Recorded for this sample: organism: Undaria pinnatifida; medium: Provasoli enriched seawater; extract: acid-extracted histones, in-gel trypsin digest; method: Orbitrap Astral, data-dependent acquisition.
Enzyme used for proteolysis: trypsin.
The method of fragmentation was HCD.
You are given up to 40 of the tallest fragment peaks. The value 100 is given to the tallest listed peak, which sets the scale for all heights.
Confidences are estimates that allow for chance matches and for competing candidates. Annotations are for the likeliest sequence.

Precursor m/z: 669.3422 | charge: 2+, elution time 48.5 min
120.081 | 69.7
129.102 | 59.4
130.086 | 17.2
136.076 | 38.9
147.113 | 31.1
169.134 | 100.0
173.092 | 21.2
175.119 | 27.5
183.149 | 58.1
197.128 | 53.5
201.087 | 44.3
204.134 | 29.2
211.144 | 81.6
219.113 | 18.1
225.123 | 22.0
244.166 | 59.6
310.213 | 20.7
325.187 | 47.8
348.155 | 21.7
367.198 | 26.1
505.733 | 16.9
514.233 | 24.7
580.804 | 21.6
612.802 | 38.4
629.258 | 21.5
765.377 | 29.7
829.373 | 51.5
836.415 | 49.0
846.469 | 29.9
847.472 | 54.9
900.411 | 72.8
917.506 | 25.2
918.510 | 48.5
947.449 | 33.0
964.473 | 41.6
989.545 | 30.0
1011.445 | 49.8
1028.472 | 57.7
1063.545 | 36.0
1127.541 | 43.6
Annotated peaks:
147.113	y1 +K
204.134	y2 +G
367.198	y3 +Y
514.233	y4 +M[+15.9949]
629.258	y5 +D
829.373	y7 +SL
900.411	y8 +A
1028.472	y9 +Q
1127.541	y10 +V
612.802	y11++ +P
211.144	b2 +LP
310.213	b3 +V
129.102	y1-H2O
130.086	y1-NH3
765.377	y7-CH4SO
836.415	y8-CH4SO
964.473	y9-CH4SO
1011.445	y9-NH3
505.733	y9-H2O++
1063.545	y10-CH4SO
580.804	y11-CH4SO++
183.149	a2
169.134	PV-CO internal
197.128	PV internal
325.187	PVQ internal
136.076	immonium Y
Putative IDs:
#1 LPVQASLDM[+15.9949]YGK (99%)
Formula: C59H96N14O19S
Calculated monoisotopic mass: 1336.6697 Da
Stretches of unproven order: S6-L7